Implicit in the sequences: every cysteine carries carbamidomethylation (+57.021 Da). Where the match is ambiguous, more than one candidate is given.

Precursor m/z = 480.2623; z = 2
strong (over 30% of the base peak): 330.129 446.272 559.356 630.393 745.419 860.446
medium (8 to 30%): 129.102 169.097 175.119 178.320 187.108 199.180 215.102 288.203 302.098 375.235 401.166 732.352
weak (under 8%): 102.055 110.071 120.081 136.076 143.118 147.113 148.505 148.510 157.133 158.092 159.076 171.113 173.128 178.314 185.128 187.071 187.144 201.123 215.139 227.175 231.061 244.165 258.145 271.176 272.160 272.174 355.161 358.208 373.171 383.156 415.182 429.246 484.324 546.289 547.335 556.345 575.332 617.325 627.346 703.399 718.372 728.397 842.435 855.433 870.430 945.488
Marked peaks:
int(AL-CO)	157.133
y1-NH3	158.092
int(AS)	159.076
int(SI-CO)	173.128
y1	175.119
int(AL)	185.128
int(DA)	187.071
a2	187.108
int(SI)	201.123
b2	215.102
int(DD)	231.061
y2-NH3	271.176
int(LAS)	272.160
y2	288.203
int(DDA)	302.098
b3	330.129
y3-NH3	358.208
a4	373.171
y3	375.235
b4-H2O	383.156
b4	401.166
int(DDAL)	415.182
y4-NH3	429.246
y4	446.272
y5	559.356
y6	630.393
y7-NH3	728.397
y7	745.419
y8-H2O	842.435
y8	860.446
Possible sequences: {"VDDALASIR": "firm"}
Mods: none | Mass error: +1.8 ppm | Matched intensity: 79% | Bond coverage: 8 of 8 | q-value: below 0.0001 | Precursor neutral mass: 958.510 Da | Stretches of unproven order: none

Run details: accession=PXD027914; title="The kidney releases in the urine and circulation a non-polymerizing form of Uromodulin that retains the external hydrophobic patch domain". Recorded for this sample: organism: Homo sapiens; method: Orbitrap Fusion Lumos, trypsin digest, EThcD. Digestion of the proteins employed trypsin. Fragmentation type: HCD.